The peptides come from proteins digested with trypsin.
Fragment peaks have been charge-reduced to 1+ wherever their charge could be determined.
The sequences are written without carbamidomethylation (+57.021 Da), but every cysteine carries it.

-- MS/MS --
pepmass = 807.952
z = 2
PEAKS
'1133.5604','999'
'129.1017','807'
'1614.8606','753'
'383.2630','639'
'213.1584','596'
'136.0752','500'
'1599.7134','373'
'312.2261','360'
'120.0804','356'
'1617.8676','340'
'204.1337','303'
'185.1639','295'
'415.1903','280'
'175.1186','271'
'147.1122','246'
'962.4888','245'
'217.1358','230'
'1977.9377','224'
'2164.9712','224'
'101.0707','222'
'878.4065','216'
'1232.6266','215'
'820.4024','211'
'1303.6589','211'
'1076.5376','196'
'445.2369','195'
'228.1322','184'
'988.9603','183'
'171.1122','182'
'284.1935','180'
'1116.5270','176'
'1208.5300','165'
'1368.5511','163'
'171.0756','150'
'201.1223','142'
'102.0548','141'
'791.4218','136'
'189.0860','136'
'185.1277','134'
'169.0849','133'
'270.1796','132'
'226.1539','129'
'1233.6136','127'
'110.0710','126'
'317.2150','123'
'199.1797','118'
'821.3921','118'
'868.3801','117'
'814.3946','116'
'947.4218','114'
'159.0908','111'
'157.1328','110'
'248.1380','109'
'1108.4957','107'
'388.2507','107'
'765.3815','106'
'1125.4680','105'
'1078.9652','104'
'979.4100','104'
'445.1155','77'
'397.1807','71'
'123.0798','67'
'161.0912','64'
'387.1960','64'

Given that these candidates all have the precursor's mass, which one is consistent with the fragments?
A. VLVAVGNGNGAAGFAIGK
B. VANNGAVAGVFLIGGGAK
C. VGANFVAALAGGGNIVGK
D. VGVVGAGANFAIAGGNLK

Option A.

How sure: 99%
Assigned peaks: 147.1122 = y1 | 204.1337 = y2 | 317.2150 = y3 | 388.2507 = y4 | 791.4218 = y9 | 962.4888 = y11 | 1076.5376 = y12 | 1133.5604 = y13 | 1232.6266 = y14 | 1303.6589 = y15 | 213.1584 = b2 | 312.2261 = b3 | 383.2630 = b4 | 129.1017 = y1-H2O | 1116.5270 = y13-NH3 | 185.1639 = a2 | 228.1322 = int AVG | 270.1796 = int VAV | 284.1935 = int LVA | 120.0804 = imm(F)